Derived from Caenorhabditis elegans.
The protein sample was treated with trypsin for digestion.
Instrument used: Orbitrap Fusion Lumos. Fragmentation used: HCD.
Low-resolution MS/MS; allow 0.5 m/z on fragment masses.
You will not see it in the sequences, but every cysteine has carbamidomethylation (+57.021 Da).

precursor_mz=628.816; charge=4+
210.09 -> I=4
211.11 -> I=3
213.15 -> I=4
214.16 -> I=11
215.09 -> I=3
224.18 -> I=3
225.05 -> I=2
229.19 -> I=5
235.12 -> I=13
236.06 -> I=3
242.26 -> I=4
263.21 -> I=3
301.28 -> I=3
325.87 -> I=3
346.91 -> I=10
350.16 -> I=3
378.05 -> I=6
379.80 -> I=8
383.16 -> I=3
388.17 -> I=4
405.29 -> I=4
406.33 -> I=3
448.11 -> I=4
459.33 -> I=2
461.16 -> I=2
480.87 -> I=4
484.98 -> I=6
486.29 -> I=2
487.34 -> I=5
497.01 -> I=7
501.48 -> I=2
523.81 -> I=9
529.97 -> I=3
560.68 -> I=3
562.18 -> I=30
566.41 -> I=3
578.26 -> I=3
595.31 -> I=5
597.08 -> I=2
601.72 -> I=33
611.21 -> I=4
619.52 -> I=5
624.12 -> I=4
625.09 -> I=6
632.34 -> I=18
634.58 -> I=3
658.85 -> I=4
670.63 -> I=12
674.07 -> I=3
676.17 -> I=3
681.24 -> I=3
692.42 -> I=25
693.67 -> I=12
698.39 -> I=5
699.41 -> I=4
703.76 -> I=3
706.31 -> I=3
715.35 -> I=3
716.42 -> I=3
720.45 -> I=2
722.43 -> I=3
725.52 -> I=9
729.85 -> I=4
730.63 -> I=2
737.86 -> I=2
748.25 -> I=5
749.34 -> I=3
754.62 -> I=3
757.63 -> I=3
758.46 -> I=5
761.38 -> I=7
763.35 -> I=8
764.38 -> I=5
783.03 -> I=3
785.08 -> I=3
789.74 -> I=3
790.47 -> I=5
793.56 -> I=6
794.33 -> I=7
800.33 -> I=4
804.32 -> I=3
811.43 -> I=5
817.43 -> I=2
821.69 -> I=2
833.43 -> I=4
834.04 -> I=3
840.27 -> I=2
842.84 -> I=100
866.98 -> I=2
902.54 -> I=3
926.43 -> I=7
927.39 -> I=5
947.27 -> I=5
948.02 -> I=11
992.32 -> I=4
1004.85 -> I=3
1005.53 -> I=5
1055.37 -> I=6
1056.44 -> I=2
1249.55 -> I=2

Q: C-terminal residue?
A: R, arginine.

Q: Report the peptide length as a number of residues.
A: Residues: 21.

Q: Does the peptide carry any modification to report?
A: Modifications to report: none.

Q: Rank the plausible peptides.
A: QLYVDPIPHSLGHEYAPFWSR 99%

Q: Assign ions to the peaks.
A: 448.11: y3 +WSR | 595.31: y4 +F | 692.42: y5 +P | 346.91: y5++ | 763.35: y6 +A | 1055.37: y8 +EY | 1249.55: y10 +GH | 725.52: y12++ +SL | 842.84: y14++ +PH | 562.18: y14+++ | 670.63: y17+++ +DPI | 632.34: b11++ | 388.17: b3-NH3 | 811.43: b7-H2O | 601.72: b16-H2O+++ | 214.16: a2 | 764.38: y6 iso1 | 1056.44: y8 iso1

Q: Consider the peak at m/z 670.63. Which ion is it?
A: The ion at m/z 670.63 is y17+++, corresponding to the last 17 residues (DPIPHSLGHEYAPFWSR), charge 3+.

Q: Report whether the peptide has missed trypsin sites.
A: Zero missed sites.

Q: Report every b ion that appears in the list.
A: b11.

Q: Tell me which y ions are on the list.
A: y3, y4, y5, y6, y8, y10, y12, y14 and y17.